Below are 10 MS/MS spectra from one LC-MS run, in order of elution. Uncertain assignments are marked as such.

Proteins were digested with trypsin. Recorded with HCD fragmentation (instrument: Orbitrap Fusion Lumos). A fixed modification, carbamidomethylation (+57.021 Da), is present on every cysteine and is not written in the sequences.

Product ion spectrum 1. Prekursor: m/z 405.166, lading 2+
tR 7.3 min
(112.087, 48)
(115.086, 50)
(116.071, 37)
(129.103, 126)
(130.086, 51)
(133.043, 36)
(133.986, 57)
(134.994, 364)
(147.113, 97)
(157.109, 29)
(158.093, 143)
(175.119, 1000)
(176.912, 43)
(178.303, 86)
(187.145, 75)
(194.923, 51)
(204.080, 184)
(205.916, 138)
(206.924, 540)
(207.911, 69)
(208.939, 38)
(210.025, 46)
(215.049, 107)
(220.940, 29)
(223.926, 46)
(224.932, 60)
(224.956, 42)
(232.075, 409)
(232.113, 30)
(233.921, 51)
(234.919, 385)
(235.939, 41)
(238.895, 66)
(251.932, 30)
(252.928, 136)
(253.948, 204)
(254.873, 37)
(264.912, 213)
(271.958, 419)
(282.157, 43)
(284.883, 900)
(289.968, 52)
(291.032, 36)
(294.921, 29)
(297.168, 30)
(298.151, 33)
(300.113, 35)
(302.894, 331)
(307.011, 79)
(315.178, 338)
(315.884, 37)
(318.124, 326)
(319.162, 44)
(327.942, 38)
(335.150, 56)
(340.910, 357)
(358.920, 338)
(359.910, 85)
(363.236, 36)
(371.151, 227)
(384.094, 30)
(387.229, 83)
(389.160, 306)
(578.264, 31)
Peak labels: none
Suggested sequence: no peptide assigned
Measured neutral mass: 808.317 Da

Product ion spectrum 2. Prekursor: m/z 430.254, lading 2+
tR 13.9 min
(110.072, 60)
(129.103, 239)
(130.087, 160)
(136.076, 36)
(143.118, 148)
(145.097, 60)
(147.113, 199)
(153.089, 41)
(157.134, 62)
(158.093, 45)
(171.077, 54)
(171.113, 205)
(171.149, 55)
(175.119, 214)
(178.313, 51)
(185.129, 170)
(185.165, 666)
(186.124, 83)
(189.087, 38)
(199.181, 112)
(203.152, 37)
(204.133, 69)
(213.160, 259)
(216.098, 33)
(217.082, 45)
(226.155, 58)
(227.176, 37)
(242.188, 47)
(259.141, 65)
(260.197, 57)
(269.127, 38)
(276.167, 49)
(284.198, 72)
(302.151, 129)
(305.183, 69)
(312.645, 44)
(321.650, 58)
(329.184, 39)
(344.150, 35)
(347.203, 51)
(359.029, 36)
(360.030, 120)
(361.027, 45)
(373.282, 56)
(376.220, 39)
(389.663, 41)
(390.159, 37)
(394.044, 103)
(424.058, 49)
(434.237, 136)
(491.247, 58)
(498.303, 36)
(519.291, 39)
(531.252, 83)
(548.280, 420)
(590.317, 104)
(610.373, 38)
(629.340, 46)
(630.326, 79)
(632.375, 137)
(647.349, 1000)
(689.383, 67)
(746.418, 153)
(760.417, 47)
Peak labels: 175.12 y1, 276.17 y2, 347.20 y3, 434.24 y4, 548.28 y5, 647.35 y6, 746.42 y7, 213.16 b2, 158.09 y1-NH3, 259.14 y2-NH3, 531.25 y5-NH3, 629.34 y6-H2O, 630.33 y6-NH3, 185.17 a2
Suggested sequence: LVVNSATR
Estimated confidence: 99%
Modified residues: none | Chemical formula: C36H66N12O12 | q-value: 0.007 | Measured neutral mass: 858.493 Da

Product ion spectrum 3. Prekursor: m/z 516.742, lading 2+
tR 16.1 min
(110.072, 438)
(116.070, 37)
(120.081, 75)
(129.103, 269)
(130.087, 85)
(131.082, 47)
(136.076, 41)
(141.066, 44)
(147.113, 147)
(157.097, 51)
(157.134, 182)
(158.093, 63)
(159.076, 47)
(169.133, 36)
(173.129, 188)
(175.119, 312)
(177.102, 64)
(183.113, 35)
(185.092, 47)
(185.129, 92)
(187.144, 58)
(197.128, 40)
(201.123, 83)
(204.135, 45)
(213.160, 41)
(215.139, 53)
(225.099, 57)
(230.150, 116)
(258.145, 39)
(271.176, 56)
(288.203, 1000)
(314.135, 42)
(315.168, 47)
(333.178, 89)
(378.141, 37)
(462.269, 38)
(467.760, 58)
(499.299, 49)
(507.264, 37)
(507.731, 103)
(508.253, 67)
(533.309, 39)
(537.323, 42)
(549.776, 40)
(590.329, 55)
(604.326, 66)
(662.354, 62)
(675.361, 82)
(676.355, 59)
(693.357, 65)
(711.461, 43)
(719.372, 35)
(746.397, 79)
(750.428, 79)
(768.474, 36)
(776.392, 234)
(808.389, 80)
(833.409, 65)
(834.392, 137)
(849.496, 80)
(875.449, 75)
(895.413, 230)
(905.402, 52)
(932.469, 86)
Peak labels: 175.12 y1, 693.36 y5, 808.39 y6, 895.41 y7, 225.10 b2, 158.09 y1-NH3, 507.73 parent-H2O++, 110.07 imm(H), 120.08 imm(F)
Suggested sequence: HSDEFIER
Estimated confidence: 65%
Measured neutral mass: 1031.469 Da

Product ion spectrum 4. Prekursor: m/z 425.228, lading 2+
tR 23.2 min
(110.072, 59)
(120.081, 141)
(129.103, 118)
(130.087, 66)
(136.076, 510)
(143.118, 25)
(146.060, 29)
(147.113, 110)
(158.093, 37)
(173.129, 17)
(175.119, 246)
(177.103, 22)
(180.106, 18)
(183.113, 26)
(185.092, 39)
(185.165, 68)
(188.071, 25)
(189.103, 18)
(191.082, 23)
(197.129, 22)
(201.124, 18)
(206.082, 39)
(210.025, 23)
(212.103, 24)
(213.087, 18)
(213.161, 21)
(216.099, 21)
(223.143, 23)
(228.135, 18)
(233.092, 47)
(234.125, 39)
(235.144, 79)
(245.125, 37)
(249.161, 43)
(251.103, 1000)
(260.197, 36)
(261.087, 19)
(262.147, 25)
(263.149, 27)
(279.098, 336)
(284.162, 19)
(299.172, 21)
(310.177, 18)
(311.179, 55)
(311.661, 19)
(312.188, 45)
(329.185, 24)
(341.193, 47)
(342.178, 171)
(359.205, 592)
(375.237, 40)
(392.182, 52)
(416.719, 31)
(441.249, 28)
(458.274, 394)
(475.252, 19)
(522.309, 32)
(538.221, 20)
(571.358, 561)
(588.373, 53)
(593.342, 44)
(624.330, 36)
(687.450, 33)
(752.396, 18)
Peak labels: 175.12 y1, 359.21 y3, 458.27 y4, 571.36 y5, 279.10 b2, 392.18 b3, 158.09 y1-NH3, 245.13 y2-NH3, 341.19 y3-H2O, 342.18 y3-NH3, 441.25 y4-NH3, 261.09 b2-H2O, 251.10 a2, 416.72 parent-NH3++, 185.09 int(PS), 185.17 int(LV-CO), 197.13 int(VP), 213.16 int(LV), 284.16 int(VPS), 136.08 imm(Y)
Suggested sequence: DYLVPSR
Estimated confidence: 80%
Measured neutral mass: 848.441 Da

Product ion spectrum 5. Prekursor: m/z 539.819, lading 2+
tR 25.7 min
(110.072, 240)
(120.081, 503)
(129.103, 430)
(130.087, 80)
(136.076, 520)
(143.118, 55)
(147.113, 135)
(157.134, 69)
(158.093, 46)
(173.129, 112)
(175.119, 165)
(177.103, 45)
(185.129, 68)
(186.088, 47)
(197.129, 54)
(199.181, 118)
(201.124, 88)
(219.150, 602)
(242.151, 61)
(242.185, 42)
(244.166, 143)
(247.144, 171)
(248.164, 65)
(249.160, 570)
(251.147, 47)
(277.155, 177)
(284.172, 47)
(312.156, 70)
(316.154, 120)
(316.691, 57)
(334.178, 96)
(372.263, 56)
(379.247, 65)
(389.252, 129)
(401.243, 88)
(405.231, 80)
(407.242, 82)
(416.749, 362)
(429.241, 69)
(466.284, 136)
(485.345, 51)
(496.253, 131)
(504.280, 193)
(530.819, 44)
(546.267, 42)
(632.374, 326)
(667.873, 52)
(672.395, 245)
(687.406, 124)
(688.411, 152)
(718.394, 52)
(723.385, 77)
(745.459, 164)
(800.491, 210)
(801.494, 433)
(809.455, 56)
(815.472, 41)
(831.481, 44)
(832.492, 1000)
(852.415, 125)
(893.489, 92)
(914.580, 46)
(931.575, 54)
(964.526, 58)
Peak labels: 175.12 y1, 389.25 y3, 504.28 y4, 632.37 y5, 316.69 y5++, 745.46 y6, 832.49 y7, 416.75 y7++, 466.28 y8++, 247.14 b2, 334.18 b3, 158.09 y1-NH3, 815.47 y7-NH3, 219.15 a2, 173.13 int(SL-CO), 201.12 int(SL), 242.19 int(LK), 120.08 imm(F)
Suggested sequence: FVSLKDTIR
Estimated confidence: 99%
Modified residues: none | Chemical formula: C49H83N13O14 | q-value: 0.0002 | Measured neutral mass: 1077.623 Da

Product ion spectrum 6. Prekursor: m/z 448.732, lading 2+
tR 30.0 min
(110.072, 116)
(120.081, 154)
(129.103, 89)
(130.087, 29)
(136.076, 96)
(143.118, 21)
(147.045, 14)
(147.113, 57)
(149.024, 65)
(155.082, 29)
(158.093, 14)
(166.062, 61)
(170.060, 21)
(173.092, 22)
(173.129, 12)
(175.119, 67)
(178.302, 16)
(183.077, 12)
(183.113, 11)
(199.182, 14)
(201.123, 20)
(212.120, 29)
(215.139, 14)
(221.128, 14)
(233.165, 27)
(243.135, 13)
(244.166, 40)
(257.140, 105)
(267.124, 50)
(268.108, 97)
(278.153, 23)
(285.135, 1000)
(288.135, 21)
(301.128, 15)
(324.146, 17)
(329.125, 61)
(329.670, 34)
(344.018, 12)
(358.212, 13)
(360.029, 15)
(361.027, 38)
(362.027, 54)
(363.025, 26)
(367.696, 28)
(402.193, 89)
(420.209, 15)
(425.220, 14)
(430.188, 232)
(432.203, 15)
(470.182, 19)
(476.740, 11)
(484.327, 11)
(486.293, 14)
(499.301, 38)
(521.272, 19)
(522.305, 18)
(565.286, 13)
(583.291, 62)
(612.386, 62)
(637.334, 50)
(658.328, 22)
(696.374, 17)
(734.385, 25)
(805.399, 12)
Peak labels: 147.11 y1, 278.15 y2, 425.22 y3, 583.29 y5, 696.37 y6, 129.10 y1-H2O, 130.09 y1-NH3, 565.29 y5-H2O, 183.08 b2-H2O, 173.09 a2, 120.08 imm(F)
Suggested sequence: EALGTFMK
Estimated confidence: 90%
Modified residues: none | Chemical formula: C40H65N9O12S | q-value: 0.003 | Measured neutral mass: 895.449 Da

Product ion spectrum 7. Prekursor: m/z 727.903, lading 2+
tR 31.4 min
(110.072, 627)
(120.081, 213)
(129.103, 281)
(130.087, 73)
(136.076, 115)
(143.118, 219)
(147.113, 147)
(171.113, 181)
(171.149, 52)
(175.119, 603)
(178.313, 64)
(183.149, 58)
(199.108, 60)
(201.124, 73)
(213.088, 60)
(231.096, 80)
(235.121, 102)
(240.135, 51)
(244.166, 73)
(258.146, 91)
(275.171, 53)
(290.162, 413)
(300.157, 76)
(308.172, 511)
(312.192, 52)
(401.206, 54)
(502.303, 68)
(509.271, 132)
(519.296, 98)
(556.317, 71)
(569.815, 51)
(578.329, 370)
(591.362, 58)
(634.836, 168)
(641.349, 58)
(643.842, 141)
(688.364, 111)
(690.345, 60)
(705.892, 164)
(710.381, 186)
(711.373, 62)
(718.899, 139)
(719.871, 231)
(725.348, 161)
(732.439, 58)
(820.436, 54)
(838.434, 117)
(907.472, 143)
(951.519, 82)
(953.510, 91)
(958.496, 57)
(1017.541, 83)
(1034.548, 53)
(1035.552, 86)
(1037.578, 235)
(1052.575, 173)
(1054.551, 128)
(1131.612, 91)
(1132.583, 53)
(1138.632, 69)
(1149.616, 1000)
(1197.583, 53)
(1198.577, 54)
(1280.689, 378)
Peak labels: 175.12 y1, 502.30 y4, 688.36 y6, 578.33 y10++, 171.11 b2, 300.16 b3, 401.21 b4, 953.51 b9, 1052.58 b10, 1280.69 b12, 1037.58 y9-NH3, 519.30 y9-NH3++, 1138.63 y10-NH3, 569.82 y10-NH3++, 1035.55 b10-NH3, 143.12 a2, 718.90 parent-H2O++, 312.19 int(TPL)
Suggested sequence: GLETPLRGEVLDR
Estimated confidence: 99%
Modified residues: none | Chemical formula: C62H107N19O21 | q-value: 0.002 | Measured neutral mass: 1453.791 Da
Probable second peptide in the scan: GIHPTIISESFQK, charge 2, m/z 728.90; its peaks: 147.11 y1, 275.17 y2, 308.17 b3, 509.27 y4, 725.35 y6, 732.44 b7, 838.43 y7, 951.52 y8, 1149.62 y10

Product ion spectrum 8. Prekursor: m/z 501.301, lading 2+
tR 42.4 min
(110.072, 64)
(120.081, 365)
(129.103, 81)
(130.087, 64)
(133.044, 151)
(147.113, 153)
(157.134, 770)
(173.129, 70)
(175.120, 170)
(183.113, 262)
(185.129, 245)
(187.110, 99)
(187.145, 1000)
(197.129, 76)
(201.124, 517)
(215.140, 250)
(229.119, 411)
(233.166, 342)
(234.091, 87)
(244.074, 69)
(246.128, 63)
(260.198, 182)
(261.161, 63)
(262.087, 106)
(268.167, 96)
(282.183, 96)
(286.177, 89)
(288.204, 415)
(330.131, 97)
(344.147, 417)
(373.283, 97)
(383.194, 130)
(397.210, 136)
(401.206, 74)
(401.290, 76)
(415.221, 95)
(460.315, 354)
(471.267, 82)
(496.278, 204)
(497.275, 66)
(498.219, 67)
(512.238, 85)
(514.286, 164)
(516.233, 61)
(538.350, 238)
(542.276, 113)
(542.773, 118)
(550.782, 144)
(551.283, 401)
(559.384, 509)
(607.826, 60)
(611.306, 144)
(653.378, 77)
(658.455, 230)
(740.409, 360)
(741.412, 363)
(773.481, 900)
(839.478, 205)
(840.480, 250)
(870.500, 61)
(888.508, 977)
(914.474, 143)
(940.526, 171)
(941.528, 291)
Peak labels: 147.11 y1, 260.20 y2, 373.28 y3, 460.32 y4, 559.38 y5, 658.46 y6, 773.48 y7, 888.51 y8, 229.12 b2, 344.15 b3, 129.10 y1-H2O, 130.09 y1-NH3, 870.50 y8-H2O, 611.31 b6-H2O, 201.12 a2, 330.13 int(DDV), 401.21 int(DVVS)
Suggested sequence: LDDVVSLIK
Estimated confidence: 90%
Modified residues: none | Chemical formula: C45H80N10O15 | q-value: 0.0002 | Measured neutral mass: 1000.587 Da
Probable second peptide in the scan: ALTICTVSDHILR, charge 3, m/z 500.27; its peaks: 175.12 y1, 185.13 b2, 286.18 b3, 288.20 y2, 401.29 y3, 538.35 y4, 653.38 y5, 740.41 y6, 839.48 y7, 940.53 y8

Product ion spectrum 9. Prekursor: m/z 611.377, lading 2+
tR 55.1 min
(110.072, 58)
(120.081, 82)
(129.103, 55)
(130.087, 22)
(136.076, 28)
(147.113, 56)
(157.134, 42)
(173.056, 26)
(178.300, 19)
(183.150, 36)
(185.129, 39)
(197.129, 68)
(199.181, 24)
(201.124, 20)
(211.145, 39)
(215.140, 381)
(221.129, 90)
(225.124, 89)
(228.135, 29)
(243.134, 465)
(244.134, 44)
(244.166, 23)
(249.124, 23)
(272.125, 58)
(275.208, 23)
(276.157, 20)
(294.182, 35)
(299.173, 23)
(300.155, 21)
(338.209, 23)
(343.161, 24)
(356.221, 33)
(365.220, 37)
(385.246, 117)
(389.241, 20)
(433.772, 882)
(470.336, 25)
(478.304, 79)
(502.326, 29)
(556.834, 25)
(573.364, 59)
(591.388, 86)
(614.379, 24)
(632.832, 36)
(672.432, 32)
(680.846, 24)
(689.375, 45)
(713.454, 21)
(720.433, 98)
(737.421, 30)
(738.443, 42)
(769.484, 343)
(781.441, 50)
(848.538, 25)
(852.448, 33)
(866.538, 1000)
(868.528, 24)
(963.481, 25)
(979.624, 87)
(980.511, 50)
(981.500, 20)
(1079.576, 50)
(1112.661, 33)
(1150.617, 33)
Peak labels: 147.11 y1, 276.16 y2, 389.24 y3, 502.33 y4, 573.36 y5, 672.43 y6, 769.48 y7, 385.25 y7++, 866.54 y8, 433.77 y8++, 979.62 y9, 243.13 b2, 356.22 b3, 720.43 b7, 129.10 y1-H2O, 130.09 y1-NH3, 225.12 b2-H2O, 338.21 b3-H2O, 215.14 a2, 157.13 int(AL-CO), 183.15 int(LP-CO), 185.13 int(AL), 197.13 int(PV), 211.15 int(LP), 294.18 int(PPV), 365.22 int(PPVA), 478.30 int(PPVAL), 591.39 int(PPVALL)
Suggested sequence: ELLPPVALLEK
Estimated confidence: 99%
Modified residues: none | Chemical formula: C58H100N12O16 | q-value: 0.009 | Measured neutral mass: 1220.739 Da

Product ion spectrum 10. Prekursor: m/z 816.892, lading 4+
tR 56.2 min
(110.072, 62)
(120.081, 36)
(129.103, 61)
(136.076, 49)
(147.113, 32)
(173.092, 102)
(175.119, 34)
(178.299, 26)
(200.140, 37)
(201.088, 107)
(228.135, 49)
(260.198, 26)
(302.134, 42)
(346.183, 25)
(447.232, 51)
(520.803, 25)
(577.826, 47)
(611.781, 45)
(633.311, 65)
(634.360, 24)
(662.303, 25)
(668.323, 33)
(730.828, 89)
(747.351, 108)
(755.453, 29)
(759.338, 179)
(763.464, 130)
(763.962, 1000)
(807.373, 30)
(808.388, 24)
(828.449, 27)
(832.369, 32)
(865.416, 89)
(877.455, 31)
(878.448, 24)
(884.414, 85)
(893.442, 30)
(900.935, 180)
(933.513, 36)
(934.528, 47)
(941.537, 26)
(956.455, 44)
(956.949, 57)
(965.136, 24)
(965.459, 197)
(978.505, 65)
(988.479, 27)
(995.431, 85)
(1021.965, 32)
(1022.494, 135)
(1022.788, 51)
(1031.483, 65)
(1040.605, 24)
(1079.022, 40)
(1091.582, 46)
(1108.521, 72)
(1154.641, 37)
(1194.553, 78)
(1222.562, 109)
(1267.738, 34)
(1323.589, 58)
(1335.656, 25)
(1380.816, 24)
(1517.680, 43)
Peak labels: 175.12 y1, 346.18 y3, 447.23 y4, 633.31 y5, 747.35 y6, 884.41 y7, 1031.48 y8, 1194.55 y9, 1323.59 y10, 662.30 y10++, 730.83 y11++, 1517.68 y12, 759.34 y12++, 865.42 y14++, 900.94 y15++, 965.46 y16++, 1079.02 y18++, 988.48 y25+++, 201.09 b2, 302.13 b3, 832.37 b8, 995.43 b9, 1108.52 b10, 1222.56 b11, 611.78 b11++, 1335.66 b12, 668.32 b12++, 807.37 y13-NH3++, 956.46 y16-H2O++, 956.95 y16-NH3++, 173.09 a2, 200.14 int(LN-CO), 228.14 int(LN), 110.07 imm(H), 120.08 imm(F), 136.08 imm(Y)
Suggested sequence: AETATDKDYLNIEAVIGHEYFHNWTGNR
Estimated confidence: 99%
Modified residues: none | Chemical formula: C145H210N40O47 | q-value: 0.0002 | Measured neutral mass: 3263.539 Da